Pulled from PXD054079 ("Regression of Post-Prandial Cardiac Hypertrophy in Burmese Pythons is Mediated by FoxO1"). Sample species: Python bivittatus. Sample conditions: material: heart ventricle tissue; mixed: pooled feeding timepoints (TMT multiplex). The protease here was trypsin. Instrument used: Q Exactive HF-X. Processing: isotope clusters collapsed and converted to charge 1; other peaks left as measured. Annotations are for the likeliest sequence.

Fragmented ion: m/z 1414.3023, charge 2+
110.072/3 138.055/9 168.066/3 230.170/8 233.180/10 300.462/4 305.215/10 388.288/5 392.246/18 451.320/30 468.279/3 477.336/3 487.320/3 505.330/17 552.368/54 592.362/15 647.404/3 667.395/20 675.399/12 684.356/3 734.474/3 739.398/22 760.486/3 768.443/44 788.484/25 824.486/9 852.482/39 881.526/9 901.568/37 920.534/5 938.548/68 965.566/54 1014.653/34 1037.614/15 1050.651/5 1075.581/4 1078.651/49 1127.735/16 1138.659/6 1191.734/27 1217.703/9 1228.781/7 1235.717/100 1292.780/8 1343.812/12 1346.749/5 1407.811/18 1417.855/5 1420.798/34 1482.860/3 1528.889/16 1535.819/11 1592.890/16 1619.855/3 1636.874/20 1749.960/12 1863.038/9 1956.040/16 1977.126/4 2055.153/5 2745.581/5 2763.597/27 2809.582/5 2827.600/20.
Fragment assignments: 451.320 y(1) | 552.368 y(2) | 667.395 y(3) | 768.443 y(4) | 881.526 y(5) | 938.548 y(6) | 1037.614 y(7) | 1138.659 y(8) | 1235.717 y(9) | 1420.798 y(11) | 1535.819 y(12) | 1636.874 y(13) | 1749.960 y(14) | 1863.038 y(15) | 392.246 b(1) | 505.330 b(2) | 592.362 b(3) | 739.398 b(4) | 852.482 b(5) | 965.566 b(6) | 1078.651 b(7) | 1191.734 b(8) | 1292.780 b(9) | 1407.811 b(10) | 1592.890 b(12) | 920.534 y(6)-H2O | 1217.703 y(9)-H2O | 1346.749 y(10)-NH3 | 1619.855 y(13)-NH3 | 487.320 b(2)-H2O | 675.399 b(4)-CH4SO | 788.484 b(5)-CH4SO | 901.568 b(6)-CH4SO | 1014.653 b(7)-CH4SO | 1127.735 b(8)-CH4SO | 1228.781 b(9)-CH4SO | 1343.812 b(10)-CH4SO | 1528.889 b(12)-CH4SO | 477.336 a(2) | 824.486 a(5) | 1050.651 a(7) | 2827.600 precursor | 468.279 int PTVGI | 305.215 cleaved tag
Proposed sequence: [+304.2071]-SISM[+15.9949]IILLTDGQPTVGITDTK[+304.2071]
Probability correct: 99%
PTMs: a TMTpro tag on the N-terminus, oxidation on M4 and a TMTpro tag on K21 | Chemical formula: C112[13C]14H217N25[15N]4O40S | Calculated monoisotopic mass: 2826.5909 Da | Matched intensity: 88% | Source protein: Inter-alpha-trypsin inhibitor heavy chain H4 isoform X1 (LOC103060470, A0A9F5J9C9) | Position in protein: 371-391 | Protein's organism: Python bivittatus | Precursor neutral mass: 2826.590 Da | Residues whose order the peaks leave open: G11-Q12